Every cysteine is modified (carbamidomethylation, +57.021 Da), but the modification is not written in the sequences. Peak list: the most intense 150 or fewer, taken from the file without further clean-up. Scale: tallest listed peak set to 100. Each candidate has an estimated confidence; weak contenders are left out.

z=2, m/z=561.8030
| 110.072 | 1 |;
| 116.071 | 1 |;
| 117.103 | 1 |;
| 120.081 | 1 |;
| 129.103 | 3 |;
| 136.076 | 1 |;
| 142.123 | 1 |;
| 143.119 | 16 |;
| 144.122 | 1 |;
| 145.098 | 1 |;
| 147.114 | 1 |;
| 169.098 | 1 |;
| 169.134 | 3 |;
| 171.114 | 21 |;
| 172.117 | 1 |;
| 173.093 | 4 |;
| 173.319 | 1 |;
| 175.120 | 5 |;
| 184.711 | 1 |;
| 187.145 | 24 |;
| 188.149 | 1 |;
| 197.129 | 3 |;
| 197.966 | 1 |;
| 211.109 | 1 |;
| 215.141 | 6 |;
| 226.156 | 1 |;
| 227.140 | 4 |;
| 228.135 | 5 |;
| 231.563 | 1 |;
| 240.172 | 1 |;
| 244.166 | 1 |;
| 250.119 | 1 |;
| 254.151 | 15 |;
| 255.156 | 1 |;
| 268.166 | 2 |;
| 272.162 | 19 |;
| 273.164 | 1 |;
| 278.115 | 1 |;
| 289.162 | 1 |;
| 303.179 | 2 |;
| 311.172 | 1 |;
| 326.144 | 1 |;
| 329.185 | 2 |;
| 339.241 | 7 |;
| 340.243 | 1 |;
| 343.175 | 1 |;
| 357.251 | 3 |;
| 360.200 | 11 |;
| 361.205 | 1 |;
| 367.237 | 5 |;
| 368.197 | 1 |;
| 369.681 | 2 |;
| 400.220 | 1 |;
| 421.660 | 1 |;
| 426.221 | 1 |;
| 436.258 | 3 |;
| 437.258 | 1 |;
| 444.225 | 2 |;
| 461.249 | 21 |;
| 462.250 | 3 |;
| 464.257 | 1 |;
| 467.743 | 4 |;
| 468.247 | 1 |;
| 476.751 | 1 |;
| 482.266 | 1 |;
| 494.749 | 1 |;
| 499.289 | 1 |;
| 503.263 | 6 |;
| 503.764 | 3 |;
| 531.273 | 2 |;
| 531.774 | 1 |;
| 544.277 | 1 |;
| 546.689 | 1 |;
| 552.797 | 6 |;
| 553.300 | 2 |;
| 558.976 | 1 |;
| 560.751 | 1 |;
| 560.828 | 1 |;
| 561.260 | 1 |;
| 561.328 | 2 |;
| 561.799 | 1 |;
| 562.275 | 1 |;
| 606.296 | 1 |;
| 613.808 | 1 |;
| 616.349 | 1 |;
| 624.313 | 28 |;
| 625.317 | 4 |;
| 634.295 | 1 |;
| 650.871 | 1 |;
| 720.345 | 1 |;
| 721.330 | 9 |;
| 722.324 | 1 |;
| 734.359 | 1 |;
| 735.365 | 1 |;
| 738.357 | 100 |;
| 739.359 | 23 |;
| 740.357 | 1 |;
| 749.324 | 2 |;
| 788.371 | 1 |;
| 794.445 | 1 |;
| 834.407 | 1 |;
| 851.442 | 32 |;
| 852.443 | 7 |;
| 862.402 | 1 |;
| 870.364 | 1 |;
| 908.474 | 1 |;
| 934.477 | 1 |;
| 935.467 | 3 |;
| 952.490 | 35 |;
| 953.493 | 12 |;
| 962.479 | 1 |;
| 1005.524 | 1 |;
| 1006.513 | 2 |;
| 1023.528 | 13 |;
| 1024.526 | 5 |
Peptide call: VATINYTGQR
Chance of being right: 0.99
Calculated mass: 1121.5829 Da
Matched intensity: 88%
Protein: Long-chain fatty acid transport protein 3 (SLC27A3, Q5K4L6)
Location: 432-441
Species: Homo sapiens
Neutral mass: 1121.591 Da
Order not fixed by the main ion series: none
Peak annotations: immonium Y (136.076) | a2 (143.119) | a2 13C (144.122) | internal AT-CO (145.098) | b2 (171.114) | b2 13C (172.117) | internal AT (173.093) | y1 (175.120) | internal TI-CO (187.145) | internal TI-CO 13C (188.149) | internal TI-H2O (197.129) | internal TI (215.141) | internal IN (228.135) | a3 (244.166) | internal NY-CO (250.119) | b3-H2O (254.151) | b3-H2O 13C (255.156) | b3 (272.162) | b3 13C (273.164) | internal NY (278.115) | y2 (303.179) | internal TIN-H2O (311.172) | internal TIN (329.185) | y3-NH3 (343.175) | y3 (360.200) | y3 13C (361.205) | b4-H2O (367.237) | y6^2 (369.681) | internal ATIN (400.220) | y7^2 (426.221) | y4-NH3 (444.225) | y4 (461.249) | y4 13C (462.250) | y8-H2O^2 (467.743) | y8-H2O^2 13C (468.247) | y8^2 (476.751) | b5-NH3 (482.266) | b5 (499.289) | y9-H2O^2 (503.263) | y9-H2O^2 13C (503.764) | parent-H2O^2 (552.797) | parent-H2O^2 13C (553.300) | parent^2 (561.799) | y5 (624.313) | y5 13C (625.317) | y6-H2O (720.345) | y6-NH3 (721.330) | y6 (738.357) | y6 13C (739.359) | y6 13C2 (740.357) | y7-NH3 (834.407) | y7 (851.442) | y7 13C (852.443) | y8-H2O (934.477) | y8-NH3 (935.467) | y8 (952.490) | y8 13C (953.493) | y9-H2O (1005.524) | y9 (1023.528) | y9 13C (1024.526)

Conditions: Species of origin: Homo sapiens. Fragmentation technique: HCD.